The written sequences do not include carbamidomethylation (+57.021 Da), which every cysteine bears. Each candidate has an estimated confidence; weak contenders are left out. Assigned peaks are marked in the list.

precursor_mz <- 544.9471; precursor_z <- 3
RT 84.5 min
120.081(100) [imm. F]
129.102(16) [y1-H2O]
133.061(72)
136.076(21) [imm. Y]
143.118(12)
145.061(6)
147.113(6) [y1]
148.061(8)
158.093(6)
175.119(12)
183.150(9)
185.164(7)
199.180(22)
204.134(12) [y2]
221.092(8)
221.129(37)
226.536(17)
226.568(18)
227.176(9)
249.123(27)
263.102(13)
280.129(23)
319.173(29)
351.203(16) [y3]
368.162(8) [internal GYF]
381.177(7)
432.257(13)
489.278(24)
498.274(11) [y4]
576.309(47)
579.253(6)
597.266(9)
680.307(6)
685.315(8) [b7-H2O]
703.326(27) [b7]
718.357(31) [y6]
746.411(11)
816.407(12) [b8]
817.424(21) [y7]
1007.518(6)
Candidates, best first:
- SKGTAEEIVGYFFGK (99%)
Elemental formula: C76H113N17O23
Precursor error: -0.0 ppm
Intensity explained: 38%
From protein: DUF4899 domain-containing protein (Ferpe_0066, H9U9N5)
Neutral mass: 1631.819 Da
Stretches of unproven order: S1-E7, G10-Y11

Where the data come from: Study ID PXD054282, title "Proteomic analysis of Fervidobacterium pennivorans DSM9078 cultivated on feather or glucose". Species: Fervidobacterium pennivorans DSM 9078. Recorded for this sample: strain: DSM 9078; genome: CP003260. Peptides were produced with trypsin as the protease. MS instrument: Orbitrap Exploris 480.